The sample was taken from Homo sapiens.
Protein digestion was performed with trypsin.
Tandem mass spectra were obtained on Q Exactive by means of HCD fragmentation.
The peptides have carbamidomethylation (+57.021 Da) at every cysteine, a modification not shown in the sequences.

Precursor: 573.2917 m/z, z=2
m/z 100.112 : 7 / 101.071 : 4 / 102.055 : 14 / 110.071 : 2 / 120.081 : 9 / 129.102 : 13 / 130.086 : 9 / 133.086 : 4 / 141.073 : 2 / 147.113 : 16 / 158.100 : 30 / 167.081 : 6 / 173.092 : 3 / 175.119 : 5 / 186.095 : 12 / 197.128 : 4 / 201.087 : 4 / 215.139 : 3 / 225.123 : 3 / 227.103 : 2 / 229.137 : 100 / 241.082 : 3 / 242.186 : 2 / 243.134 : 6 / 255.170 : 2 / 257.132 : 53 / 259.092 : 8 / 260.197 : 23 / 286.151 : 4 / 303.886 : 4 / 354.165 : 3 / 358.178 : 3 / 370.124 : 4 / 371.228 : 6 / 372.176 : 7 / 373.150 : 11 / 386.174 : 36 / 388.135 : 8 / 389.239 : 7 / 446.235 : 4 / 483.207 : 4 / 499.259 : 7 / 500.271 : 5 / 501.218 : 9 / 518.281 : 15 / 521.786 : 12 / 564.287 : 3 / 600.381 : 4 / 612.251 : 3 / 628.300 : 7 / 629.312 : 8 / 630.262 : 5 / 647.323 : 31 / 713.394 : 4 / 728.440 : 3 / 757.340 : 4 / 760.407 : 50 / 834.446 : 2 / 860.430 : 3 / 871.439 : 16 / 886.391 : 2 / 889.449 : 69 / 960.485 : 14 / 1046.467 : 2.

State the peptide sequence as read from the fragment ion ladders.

The neutral mass is 1144.569 Da for the 2+ precursor at m/z 573.2917.

y series | from C-terminus | start H2O + H+ (19.018):
y1 147.113: +128.095 = K
y2 260.197: +113.084 = L/I
y3 389.239: +129.042 = E
y4 518.281: +129.042 = E
y5 647.323: +129.042 = E
y6 760.407: +113.084 = L/I
y7 889.449: +129.042 = E
The gap from the last y ion to the whole peptide (MH+) is 256.13, which corresponds to a gap consistent with Q + Q

The b series is read from the N-terminus and starts from a proton (1.007):
b(n) 628.300: +627.293 = a stretch of undetermined residues
b(n) 757.340: +129.040 = E
End of the b ladder to MH+ - H2O: 370.23 = a stretch of undetermined residues

So far the sequence reads [256.13]ELEEELK, with masses in place of the unread parts. Each L may be isoleucine.

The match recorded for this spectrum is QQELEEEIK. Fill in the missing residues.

QQ weighs 256.117, for the gap of 256.13.
The whole peptide comes to 1144.561 Da, against 1144.569 measured.

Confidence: strong
Assigned peaks:
a1	101.071
imm. E	102.055
y1-H2O	129.102
y1-NH3	130.086
y1	147.113
int(EL-CO)	215.139
int(EL-H2O)	225.123
int(EE-H2O)	241.082
y2-H2O	242.186
int(EL)	243.134
int(EE)	259.092
y2	260.197
int(ELE-H2O)	354.165
int(EEE-H2O)	370.124
y3-H2O	371.228
int(ELE)	372.176
int(EEE)	388.135
y3	389.239
y4-H2O	500.271
int(ELEE)	501.218
y4	518.281
precursor-H2O^2	564.287
b5	628.300
y5-H2O	629.312
y5	647.323
b6	757.340
y6	760.407
y7-H2O	871.439
y7	889.449